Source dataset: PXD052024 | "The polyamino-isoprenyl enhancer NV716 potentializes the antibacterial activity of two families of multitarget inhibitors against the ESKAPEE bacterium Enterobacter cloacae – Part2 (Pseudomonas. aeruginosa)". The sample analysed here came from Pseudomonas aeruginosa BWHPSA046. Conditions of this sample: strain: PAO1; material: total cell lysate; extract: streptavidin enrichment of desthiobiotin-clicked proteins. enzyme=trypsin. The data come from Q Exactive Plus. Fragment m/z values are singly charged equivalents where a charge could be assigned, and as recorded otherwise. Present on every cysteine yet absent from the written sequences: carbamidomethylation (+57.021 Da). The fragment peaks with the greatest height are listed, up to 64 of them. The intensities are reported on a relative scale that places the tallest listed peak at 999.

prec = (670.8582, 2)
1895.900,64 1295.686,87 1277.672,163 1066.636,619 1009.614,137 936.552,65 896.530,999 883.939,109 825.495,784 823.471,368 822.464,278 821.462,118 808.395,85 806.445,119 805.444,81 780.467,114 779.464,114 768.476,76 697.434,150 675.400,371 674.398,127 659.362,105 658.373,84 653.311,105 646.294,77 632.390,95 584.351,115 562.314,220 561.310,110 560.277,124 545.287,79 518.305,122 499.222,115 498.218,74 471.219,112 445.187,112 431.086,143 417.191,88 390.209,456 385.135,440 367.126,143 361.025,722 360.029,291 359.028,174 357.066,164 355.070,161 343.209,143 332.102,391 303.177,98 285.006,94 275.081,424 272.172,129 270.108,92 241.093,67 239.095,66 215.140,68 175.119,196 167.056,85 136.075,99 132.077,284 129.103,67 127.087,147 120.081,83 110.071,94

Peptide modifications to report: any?
Nope.

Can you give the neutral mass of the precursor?
The m/z less the proton mass (1.00728), all multiplied by 2, is 1339.702 Da.

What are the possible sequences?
{"NCGLAGAIQIAPR": "99%"}

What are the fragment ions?
175.12: y1, 272.17: y2, 343.21: y3, 584.35: y5, 697.43: y6, 768.48: y7, 825.50: y8, 896.53: y9, 1009.61: y10, 1066.64: y11, 275.08: b2, 332.10: b3, 445.19: b4, 498.22: b5-H2O, 417.19: a4

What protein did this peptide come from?
Beta-alanine--pyruvate aminotransferase (bauA, Q9I700), residues 379 to 391.

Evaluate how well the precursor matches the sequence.
Calculation gives m/z 670.8588, hence an error of -0.9 ppm.